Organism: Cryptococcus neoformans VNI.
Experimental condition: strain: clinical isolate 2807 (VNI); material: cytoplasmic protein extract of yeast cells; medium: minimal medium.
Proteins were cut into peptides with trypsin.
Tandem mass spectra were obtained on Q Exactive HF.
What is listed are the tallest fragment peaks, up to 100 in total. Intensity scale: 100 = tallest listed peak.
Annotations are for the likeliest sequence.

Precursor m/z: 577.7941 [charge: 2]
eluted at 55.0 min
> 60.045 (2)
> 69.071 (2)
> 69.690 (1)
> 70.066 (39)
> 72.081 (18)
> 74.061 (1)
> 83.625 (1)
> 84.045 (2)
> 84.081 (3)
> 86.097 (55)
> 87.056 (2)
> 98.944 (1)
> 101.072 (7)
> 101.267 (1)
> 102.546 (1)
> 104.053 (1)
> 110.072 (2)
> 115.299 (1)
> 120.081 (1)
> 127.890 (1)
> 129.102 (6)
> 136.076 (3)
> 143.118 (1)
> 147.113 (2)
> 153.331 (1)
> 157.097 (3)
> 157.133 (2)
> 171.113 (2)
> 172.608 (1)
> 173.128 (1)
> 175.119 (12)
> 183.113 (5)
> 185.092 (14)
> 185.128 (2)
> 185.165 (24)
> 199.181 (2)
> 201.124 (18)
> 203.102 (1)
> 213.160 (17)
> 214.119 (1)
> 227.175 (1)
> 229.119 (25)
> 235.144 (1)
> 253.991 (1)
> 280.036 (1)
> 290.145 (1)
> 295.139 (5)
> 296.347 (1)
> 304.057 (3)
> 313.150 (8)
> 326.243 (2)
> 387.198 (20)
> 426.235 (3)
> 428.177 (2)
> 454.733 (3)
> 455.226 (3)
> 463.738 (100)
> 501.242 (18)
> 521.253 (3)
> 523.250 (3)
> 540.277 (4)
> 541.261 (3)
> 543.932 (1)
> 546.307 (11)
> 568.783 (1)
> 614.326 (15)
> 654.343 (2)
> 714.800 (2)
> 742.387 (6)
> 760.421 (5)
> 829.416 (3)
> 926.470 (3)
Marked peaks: 60.045 -> S immonium; 70.066 -> P immonium; 84.045 -> Q-NH3 immonium; 86.097 -> L/I immonium; 87.056 -> N immonium; 101.072 -> Q immonium; 157.097 -> internal PS-CO; 175.119 -> y1; 185.092 -> internal PS; 201.124 -> a2; 229.119 -> b2; 290.145 -> y2; 295.139 -> internal PSQ-H2O; 313.150 -> internal PSQ; 387.198 -> y3; 426.235 -> internal PSQL; 428.177 -> internal DPSQ; 454.733 -> y8-H2O(2+); 455.226 -> y8-NH3(2+); 463.738 -> y8(2+); 501.242 -> y4; 521.253 -> y9(2+); 523.250 -> b5-H2O; 540.277 -> internal PSQLN; 541.261 -> b5; 568.783 -> p-H2O(2+); 614.326 -> y5; 654.343 -> b6; 742.387 -> y6; 829.416 -> y7; 926.470 -> y8
Best hit: IDPSQLNPDR
ID confidence: confident
Other contenders: n/a
Elemental formula: C48H79N15O18 | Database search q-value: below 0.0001 | From protein: Fatty acid synthase subunit beta, fungi type (CNAG_02099, J9VVH4) | Observed mass: 1153.574 Da